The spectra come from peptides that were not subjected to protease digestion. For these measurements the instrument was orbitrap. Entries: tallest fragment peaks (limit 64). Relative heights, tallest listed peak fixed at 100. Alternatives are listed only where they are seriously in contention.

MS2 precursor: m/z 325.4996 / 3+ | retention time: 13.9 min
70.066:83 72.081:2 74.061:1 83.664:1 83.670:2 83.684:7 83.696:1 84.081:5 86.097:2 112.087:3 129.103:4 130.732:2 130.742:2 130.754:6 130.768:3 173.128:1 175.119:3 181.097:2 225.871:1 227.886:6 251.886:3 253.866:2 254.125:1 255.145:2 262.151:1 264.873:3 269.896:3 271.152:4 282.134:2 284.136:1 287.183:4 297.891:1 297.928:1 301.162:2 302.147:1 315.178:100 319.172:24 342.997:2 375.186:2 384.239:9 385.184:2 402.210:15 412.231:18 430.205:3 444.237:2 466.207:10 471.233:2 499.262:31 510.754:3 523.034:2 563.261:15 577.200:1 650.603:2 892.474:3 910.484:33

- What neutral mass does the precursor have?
  From (m/z − 1.00728) × 3 we get 973.477 Da.

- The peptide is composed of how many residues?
  A total of 9 residues.

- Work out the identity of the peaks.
  m/z 175.119: y1+ +R
m/z 262.151: y2+ +S
m/z 319.172: y3+ +G
m/z 466.207: y4+ +M(ox)
m/z 563.261: y5+ +P
m/z 282.134: y5++
m/z 315.178: b3+ +RTG
m/z 412.231: b4+ +P
m/z 255.145: b5++ +P
m/z 301.162: y3-H2O+
m/z 302.147: y3-NH3+
m/z 402.210: y4-CH4SO+
m/z 499.262: y5-CH4SO+
m/z 287.183: a3+
m/z 70.066: imm P
m/z 74.061: imm T
m/z 112.087: imm R-NH3

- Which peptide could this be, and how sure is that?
  #1 RTGPPM(ox)GSR (almost certain)